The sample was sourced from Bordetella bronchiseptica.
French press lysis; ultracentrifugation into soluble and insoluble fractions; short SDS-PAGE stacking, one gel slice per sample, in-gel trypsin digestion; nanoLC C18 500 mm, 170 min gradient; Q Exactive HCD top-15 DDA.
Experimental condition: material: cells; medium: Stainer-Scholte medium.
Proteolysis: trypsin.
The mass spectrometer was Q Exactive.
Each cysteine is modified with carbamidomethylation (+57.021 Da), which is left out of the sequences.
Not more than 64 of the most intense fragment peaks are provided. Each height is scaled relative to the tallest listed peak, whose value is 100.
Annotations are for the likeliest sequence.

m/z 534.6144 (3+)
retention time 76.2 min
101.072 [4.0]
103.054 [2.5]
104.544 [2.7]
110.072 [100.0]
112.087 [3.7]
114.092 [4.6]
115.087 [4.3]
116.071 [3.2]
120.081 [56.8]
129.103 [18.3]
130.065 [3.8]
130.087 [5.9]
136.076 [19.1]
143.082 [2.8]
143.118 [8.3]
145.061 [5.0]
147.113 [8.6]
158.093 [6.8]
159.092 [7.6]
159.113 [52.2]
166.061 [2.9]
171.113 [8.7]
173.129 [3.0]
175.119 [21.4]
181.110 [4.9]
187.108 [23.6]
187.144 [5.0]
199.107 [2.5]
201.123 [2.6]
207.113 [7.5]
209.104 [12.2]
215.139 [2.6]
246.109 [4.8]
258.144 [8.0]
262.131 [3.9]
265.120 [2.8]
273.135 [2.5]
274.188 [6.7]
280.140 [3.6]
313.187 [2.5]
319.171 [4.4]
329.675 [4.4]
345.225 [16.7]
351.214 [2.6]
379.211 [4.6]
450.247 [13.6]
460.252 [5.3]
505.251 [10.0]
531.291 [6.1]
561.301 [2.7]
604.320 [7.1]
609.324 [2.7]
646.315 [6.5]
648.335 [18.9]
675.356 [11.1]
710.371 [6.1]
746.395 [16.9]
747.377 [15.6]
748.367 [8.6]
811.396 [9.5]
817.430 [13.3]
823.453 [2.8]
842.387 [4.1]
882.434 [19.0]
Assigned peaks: 110.072 [H immonium], 112.087 [R-17 immonium], 158.093 [y1-17], 159.092 [W immonium], 171.113 [a2], 175.119 [y1], 199.107 [b2], 280.140 [int(HAA)], 313.187 [int(AAVA)], 319.171 [y3], 379.211 [int(HAAV)], 505.251 [y4], 604.320 [y5], 675.356 [y6], 746.395 [y7], 817.430 [y8]
Ranked matches:
* TPHAAVAHAAAVWSGR | 0.99
Modified residues: none; Bonds covered: 8 of 15; Precursor neutral mass: 1600.821 Da; Order not fixed by the main ion series: T1-P2, H3-H8, S14-G15